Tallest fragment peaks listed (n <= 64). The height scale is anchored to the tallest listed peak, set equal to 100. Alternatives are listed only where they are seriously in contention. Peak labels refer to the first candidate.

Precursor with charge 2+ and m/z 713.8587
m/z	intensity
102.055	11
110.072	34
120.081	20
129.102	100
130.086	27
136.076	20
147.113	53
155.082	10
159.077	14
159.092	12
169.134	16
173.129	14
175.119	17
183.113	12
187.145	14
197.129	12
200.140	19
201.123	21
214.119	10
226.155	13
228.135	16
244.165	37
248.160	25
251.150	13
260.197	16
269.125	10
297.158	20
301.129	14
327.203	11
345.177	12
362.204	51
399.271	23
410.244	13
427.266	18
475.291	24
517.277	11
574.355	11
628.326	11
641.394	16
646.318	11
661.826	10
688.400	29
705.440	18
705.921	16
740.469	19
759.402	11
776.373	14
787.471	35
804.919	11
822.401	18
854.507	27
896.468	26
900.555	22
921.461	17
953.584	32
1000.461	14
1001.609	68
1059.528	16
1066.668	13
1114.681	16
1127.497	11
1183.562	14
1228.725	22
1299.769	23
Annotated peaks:
147.11: y1 +K
244.17: y2 +P
517.28: y4 +WS
646.32: y5 +E
759.40: y6 +I
896.47: y7 +H
1059.53: y8 +Y
628.33: y10²⁺ +PV
269.13: b3 +NGP
1183.56: b10
129.10: y1-H2O
130.09: y1-NH3
226.16: y2-H2O
102.06: immonium E
110.07: immonium H
136.08: immonium Y
159.09: immonium W
Peptide call: NGPVYHIEWSPK, probability 0.99
Molecular formula: C67H95N17O18
Intensity explained: 32%
Precursor neutral mass: 1425.703 Da

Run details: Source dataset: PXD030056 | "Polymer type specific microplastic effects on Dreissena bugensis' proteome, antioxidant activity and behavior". Species sampled: Dreissena rostriformis bugensis. Recorded for this sample: material: digestive gland. The proteins had been digested by trypsin. Acquisition instrument: Q Exactive HF-X.